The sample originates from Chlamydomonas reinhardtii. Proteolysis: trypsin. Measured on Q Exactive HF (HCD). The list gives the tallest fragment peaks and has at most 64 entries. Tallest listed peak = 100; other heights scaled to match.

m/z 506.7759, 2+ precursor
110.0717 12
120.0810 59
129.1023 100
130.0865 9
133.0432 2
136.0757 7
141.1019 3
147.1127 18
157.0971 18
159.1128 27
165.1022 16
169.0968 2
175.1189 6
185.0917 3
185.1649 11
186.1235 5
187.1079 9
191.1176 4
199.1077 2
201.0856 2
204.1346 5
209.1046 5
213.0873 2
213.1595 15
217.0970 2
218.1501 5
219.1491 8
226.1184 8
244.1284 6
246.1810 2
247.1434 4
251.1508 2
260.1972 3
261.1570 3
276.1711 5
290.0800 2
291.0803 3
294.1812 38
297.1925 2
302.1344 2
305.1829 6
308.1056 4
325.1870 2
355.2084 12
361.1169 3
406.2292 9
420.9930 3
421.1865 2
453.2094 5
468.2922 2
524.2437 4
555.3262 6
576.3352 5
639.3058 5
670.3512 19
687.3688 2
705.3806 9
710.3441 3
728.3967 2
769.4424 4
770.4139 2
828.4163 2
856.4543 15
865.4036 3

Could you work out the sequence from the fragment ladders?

The neutral mass is 1011.537 Da for the 2+ precursor at m/z 506.7759.

With water plus a proton (19.018) as the starting point, the y ladder from the C-terminus reads:
y1 147.1127: +128.0949 = K
y2 218.1501: +71.0374 = A
y3 355.2084: +137.0583 = H
y4 468.2922: +113.0838 = L/I
y5 555.3262: +87.0340 = S
y6 670.3512: +115.0250 = D
y8 856.4543: +186.1031 = a gap that could be S + V
Last y -> MH+ (whole peptide): 156.09 = a gap that could be R, or G + V

Take a proton (1.007) as the start and read the b series from the N-terminus:
b 157.0971: +156.0898 = a gap that could be R, or G + V
b 244.1284: +87.0313 = S

Given the precursor mass, the b ion at 244.1284 and the y ion at 670.3512 break bonds that are 99.07 apart: V

These singly charged ions give only part of the sequence: <156.0898>SVDSLHAK. Read L as L or I.

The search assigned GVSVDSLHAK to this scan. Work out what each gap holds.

GV weighs 156.090, for the gap of 156.0898.
The peptide's calculated mass is 1011.535 Da.

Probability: 99%
Ions assigned:
  110.0717 H immonium
  129.1023 a2
  130.0865 y1-NH3
  147.1127 y1
  157.0971 b2
  159.1128 int. VS-CO
  169.0968 int. VS-H2O
  187.1079 int. VS
  209.1046 int. HA
  218.1501 y2
  226.1184 b3-H2O
  244.1284 b3
  251.1508 int. LH
  302.1344 int. SVD
  325.1870 b4-H2O
  355.2084 y3
  453.2094 int. DSLH
  468.2922 y4
  555.3262 y5
  670.3512 y6
  856.4543 y8
Likely interfering peptide: FC[+57.0215]EAVTTGK (2+), giving y2 204.1346, y3 305.1829, b2 308.1056, y4 406.2292, y6 576.3352, y7 705.3806, y8 865.4036